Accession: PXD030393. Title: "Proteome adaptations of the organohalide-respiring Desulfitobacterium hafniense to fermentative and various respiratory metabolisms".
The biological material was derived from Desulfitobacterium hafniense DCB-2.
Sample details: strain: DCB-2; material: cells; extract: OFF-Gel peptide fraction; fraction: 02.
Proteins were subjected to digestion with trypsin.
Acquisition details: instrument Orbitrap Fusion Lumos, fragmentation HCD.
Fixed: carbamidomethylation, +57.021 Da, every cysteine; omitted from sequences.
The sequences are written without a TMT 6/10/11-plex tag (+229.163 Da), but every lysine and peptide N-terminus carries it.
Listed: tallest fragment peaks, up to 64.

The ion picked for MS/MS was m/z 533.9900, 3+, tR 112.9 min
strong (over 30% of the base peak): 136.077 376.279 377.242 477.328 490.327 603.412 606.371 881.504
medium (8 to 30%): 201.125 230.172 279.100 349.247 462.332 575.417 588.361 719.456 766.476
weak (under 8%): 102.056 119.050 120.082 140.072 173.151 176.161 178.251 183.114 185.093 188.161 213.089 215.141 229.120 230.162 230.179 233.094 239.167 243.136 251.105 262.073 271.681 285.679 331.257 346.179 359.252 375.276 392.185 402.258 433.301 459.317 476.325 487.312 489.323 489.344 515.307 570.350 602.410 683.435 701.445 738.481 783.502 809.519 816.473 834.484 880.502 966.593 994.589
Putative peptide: FLIYDLETK
Confidence: 99%
Monoisotopic mass: 1598.9325 Da; Matched intensity: 92%; Bonds covered: 8 of 8; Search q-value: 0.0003; Protein match: Dinitrogenase iron-molybdenum cofactor biosynthesis protein (Dhaf_1982, B8FRA7); Protein positions: 26-34; Protein's organism: Desulfitobacterium hafniense; Precursor neutral mass: 1598.948 Da; Specificity: one end was not made by the enzyme
Fragment matches:
- 881.504: b(5)
- 490.327: b(2)
- 477.328: y(2)
- 603.412: b(3)
- 136.077: immonium Y
- 606.371: y(3)
- 376.279: y(1)
- 377.242: b(1)
- 230.172: intact tag
- 588.361: y(3)-H2O
- 279.100: int. YD
- 766.476: b(4)
- 201.125: int. DL-CO
- 462.332: a(2)
- 575.417: a(3)
- 719.456: y(4)
- 349.247: a(1)
- 834.484: y(5)
- 701.445: y(4)-H2O
- 102.056: immonium E
- 215.141: int. LE-CO
- 459.317: y(2)-H2O
- 816.473: y(5)-H2O
- 994.589: b(6)
- 243.136: int. LE
- 738.481: a(4)
- 251.105: int. YD-CO
- 239.167: y(2) 2+
- 392.185: int. IYD
- 229.120: int. DL
- 230.162: y(2)-H2O 2+
- 966.593: a(6)
- 359.252: y(1)-NH3
- 120.082: immonium F